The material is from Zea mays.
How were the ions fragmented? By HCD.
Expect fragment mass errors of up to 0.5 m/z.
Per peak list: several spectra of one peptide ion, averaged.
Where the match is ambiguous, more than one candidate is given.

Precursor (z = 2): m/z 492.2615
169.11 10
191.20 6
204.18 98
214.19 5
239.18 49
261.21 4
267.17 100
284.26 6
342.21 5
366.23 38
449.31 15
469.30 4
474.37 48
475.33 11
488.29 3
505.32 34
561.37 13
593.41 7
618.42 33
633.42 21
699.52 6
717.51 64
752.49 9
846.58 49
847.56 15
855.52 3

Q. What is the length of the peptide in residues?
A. A total of 9 residues.

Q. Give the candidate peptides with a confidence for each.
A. HEVLTAEGK
ID confidence: 99%
Could also be: none

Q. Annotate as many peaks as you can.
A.
267.17  b2
204.18  y2
717.51  y7
846.58  y8
239.18  a2
366.23  b3
505.32  y5
618.42  y6
633.42  b6-H2O
847.56  y8 isotope
752.49  a7
699.52  y7-H2O
488.29  y5-NH3

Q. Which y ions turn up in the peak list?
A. y2, y5, y6, y7 and y8.

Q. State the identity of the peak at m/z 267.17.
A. m/z 267.17, ion b2, the first 2 residues (HE), charge 1+.

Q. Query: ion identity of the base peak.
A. That's b2 at m/z 267.17, in other words the first 2 residues (HE), charge 1+.

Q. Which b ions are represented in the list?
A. b2 and b3.